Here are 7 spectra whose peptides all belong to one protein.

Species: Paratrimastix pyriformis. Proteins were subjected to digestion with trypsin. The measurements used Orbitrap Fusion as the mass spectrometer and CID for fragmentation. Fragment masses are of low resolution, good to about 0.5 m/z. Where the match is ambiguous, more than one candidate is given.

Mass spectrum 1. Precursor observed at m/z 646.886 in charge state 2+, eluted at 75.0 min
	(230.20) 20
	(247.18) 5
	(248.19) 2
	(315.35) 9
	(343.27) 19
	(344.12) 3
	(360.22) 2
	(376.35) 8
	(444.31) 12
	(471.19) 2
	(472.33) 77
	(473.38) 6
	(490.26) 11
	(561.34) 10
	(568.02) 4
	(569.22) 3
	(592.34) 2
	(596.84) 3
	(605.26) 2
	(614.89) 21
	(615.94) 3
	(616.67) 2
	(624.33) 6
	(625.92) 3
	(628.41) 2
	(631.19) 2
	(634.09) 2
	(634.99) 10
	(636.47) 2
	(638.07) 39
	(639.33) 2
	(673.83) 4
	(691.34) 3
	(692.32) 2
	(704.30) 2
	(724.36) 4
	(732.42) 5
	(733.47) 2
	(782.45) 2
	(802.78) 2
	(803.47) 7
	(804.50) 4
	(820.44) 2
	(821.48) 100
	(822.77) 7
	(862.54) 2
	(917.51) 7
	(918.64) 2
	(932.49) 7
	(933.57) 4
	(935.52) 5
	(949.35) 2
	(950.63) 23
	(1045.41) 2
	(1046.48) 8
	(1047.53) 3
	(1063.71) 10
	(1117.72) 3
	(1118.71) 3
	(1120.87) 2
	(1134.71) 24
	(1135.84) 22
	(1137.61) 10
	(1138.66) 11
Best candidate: [TMT6plex]-LEPYANK[TMT6plex]
Reliability: 0.99
Alternative assignments: none found
Fragment annotation:
315.35 a1
343.27 b1
376.35 y1
444.31 a2
472.33 b2
490.26 y2
561.34 y3
638.07 precursor-H2O^2+
724.36 y4
732.42 b4
733.47 b4 iso1
803.47 b5
821.48 y5
917.51 b6
918.64 b6 iso1
932.49 y6-H2O
950.63 y6

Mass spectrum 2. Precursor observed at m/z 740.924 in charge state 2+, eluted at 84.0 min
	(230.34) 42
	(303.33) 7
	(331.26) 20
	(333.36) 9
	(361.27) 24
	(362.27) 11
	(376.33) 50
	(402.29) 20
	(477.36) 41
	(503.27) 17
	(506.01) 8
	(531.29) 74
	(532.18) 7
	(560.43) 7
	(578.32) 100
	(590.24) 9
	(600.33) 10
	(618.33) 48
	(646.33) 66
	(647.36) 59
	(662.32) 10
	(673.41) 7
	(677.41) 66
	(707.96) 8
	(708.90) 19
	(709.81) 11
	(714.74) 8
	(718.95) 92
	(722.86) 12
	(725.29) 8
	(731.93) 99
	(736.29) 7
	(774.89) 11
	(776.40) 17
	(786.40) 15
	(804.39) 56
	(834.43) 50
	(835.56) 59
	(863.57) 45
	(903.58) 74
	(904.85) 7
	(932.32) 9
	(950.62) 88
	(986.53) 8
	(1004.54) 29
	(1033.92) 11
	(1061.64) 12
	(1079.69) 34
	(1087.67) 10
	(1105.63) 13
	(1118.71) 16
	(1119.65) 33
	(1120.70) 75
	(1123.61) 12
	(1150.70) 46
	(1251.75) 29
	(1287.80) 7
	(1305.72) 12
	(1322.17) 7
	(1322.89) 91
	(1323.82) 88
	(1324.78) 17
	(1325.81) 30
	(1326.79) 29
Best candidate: [TMT6plex]-TAESWVTTK[TMT6plex]
Reliability: 0.99
Alternative assignments: none found
Fragment annotation:
303.33 a1
331.26 b1
376.33 y1
402.29 b2
477.36 y2
503.27 a3
531.29 b3
532.18 b3 iso1
560.43 y3-H2O
578.32 y3
600.33 b4-H2O
618.33 b4
677.41 y4
731.93 precursor-H2O^2+
786.40 b5-H2O
804.39 b5
863.57 y5
903.58 b6
950.62 y6
986.53 b7-H2O
1004.54 b7
1061.64 y7-H2O
1079.69 y7
1087.67 b8-H2O
1105.63 b8
1150.70 y8

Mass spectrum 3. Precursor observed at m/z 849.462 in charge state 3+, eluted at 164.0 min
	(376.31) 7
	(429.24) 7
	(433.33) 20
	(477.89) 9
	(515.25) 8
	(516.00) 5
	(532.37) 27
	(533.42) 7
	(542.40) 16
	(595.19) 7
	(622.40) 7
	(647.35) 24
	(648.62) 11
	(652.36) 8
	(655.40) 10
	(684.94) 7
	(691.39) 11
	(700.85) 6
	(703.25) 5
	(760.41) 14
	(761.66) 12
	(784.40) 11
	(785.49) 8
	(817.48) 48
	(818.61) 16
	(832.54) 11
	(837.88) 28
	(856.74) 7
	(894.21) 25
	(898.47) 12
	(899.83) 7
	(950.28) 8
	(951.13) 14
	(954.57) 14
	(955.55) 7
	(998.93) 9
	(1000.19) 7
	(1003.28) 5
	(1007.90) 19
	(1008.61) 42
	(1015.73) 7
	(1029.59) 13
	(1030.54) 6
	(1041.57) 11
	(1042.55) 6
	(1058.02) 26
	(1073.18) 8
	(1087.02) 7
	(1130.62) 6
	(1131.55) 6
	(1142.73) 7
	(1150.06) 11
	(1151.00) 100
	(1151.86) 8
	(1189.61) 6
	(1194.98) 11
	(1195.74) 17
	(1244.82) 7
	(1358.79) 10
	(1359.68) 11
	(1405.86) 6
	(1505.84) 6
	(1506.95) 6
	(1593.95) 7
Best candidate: [TMT6plex]-GAALLENMLTDFSHGLDVGK[TMT6plex]
Reliability: 0.99
Alternative assignments: none found
Fragment annotation:
376.31 y1
429.24 b3
433.33 y2
477.89 y7^2+
532.37 y3
533.42 y3 iso1
542.40 b4
622.40 b10^2+
647.35 y4
652.36 y10^2+
655.40 b5
760.41 y5
784.40 b6
817.48 y6
818.61 y6 iso1
894.21 b15^2+
898.47 b7
950.28 b16^2+
954.57 y7
955.55 y7 iso1
998.93 b17-H2O^2+
1003.28 y16^2+
1007.90 b17^2+
1029.59 b8
1030.54 b8 iso1
1041.57 y8
1042.55 y8 iso1
1058.02 b18^2+
1130.62 y19^2+
1142.73 b9
1358.79 b11
1359.68 b11 iso1
1505.84 b12
1506.95 b12 iso1

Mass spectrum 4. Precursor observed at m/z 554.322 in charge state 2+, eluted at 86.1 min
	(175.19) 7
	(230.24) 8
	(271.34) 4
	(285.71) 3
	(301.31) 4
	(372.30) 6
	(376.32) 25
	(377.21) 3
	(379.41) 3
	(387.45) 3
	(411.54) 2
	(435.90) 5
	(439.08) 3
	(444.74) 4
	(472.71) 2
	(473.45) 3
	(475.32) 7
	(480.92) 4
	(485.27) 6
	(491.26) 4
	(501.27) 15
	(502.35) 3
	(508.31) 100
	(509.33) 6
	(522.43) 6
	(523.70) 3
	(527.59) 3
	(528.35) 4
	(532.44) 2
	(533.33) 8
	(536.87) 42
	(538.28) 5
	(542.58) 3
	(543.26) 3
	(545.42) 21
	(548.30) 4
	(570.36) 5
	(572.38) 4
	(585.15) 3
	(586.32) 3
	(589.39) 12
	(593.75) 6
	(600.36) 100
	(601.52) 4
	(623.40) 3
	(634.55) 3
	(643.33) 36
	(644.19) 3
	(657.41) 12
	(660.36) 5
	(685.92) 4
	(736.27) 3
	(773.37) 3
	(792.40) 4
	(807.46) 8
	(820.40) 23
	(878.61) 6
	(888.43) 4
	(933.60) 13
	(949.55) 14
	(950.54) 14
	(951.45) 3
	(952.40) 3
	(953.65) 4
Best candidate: [TMT6plex]-AALDGYLR
Reliability: 0.99
Alternative assignments: none found
Fragment annotation:
175.19 y1
301.31 b1
372.30 b2
485.27 b3
491.26 y4-NH3
508.31 y4
509.33 y4 iso1
545.42 precursor-H2O^2+
572.38 a4
600.36 b4
601.52 b4 iso1
623.40 y5
657.41 b5
807.46 y7
820.40 b6
933.60 b7

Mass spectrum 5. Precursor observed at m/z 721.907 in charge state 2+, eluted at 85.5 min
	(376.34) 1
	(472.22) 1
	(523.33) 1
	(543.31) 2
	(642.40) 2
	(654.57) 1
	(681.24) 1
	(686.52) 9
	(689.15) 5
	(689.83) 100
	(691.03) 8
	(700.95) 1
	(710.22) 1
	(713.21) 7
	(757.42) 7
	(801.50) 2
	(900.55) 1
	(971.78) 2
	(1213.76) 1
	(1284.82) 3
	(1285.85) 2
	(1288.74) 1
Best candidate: [TMT6plex]-NQAVDYFK[TMT6plex]
Reliability: 0.99
Alternative assignments: none found
Fragment annotation:
376.34 y1
523.33 y2
543.31 b3
642.40 b4
686.52 y3
713.21 precursor-H2O^2+
757.42 b5

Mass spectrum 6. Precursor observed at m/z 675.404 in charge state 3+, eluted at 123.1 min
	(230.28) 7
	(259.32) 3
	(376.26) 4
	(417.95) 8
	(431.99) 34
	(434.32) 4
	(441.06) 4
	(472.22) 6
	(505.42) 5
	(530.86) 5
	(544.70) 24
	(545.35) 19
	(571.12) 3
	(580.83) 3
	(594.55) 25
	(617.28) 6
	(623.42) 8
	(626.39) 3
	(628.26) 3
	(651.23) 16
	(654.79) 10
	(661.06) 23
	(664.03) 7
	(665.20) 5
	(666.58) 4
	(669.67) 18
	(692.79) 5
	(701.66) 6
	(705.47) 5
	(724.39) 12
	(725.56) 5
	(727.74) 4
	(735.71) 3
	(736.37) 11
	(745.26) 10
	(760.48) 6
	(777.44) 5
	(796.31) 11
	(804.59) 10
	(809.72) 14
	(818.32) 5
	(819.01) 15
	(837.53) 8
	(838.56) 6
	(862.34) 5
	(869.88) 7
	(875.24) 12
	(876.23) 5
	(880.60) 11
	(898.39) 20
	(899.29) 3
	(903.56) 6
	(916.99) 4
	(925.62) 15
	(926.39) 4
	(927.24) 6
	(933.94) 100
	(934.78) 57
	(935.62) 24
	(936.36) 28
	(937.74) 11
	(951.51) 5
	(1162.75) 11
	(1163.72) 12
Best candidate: [TMT6plex]-GFAK[TMT6plex]PEVITSFLTR
Reliability: 0.99
Alternative assignments: none found
Fragment annotation:
431.99 b4^2+
434.32 b2
505.42 b3
544.70 b6^2+
594.55 b7^2+
623.42 y5
651.23 b8^2+
669.67 precursor-H2O^3+
701.66 b9^2+
724.39 y6
725.56 y6 iso1
745.26 b10^2+
760.48 y11^2+
796.31 y12^2+
809.72 b11-H2O^2+
837.53 y7
875.24 b12^2+
925.62 b13^2+
936.36 y8
1162.75 y10

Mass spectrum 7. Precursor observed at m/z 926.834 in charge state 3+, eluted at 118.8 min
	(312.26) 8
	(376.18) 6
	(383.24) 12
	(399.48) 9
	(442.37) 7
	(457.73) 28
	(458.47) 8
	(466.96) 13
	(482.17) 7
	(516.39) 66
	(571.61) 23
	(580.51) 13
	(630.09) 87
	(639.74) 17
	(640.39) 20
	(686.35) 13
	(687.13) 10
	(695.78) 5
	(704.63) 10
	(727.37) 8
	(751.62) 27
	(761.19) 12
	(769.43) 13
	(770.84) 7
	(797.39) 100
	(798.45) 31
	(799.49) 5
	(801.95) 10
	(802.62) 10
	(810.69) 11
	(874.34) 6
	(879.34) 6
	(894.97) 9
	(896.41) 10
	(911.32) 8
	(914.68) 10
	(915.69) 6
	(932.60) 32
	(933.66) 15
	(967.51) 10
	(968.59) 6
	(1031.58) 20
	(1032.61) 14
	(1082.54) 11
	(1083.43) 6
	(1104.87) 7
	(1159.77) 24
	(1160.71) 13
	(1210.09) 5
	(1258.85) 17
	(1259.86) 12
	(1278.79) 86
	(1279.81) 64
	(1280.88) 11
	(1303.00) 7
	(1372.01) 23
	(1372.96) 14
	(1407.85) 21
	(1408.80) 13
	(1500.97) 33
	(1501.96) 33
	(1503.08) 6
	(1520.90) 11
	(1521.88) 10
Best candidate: [TMT6plex]-VIEPTYVQVIEPVDAVPTHTGER
Reliability: 0.99
Alternative assignments: none found
Fragment annotation:
399.48 y7^2+
442.37 b2
466.96 b6^2+
516.39 b7^2+
580.51 b8^2+
630.09 b9^2+
639.74 y12^2+
704.63 y13^2+
761.19 y14^2+
769.43 b5
797.39 y7
798.45 y7 iso1
810.69 y15^2+
914.68 b6-H2O
915.69 b6-H2O iso1
932.60 b6
933.66 b6 iso1
967.51 y9
968.59 y9 iso1
1082.54 y10
1083.43 y10 iso1
1104.87 y20^2+
1159.77 b8
1160.71 b8 iso1
1210.09 b20^2+
1258.85 b9
1259.86 b9 iso1
1278.79 y12
1279.81 y12 iso1
1303.00 b22^2+
1372.01 b10
1372.96 b10 iso1
1407.85 y13
1408.80 y13 iso1
1500.97 b11
1501.96 b11 iso1
1520.90 y14
1521.88 y14 iso1

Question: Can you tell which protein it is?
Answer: DNA double-strand break repair Rad50 ATPase (PAPYR_5885, A0ABQ8UKV2).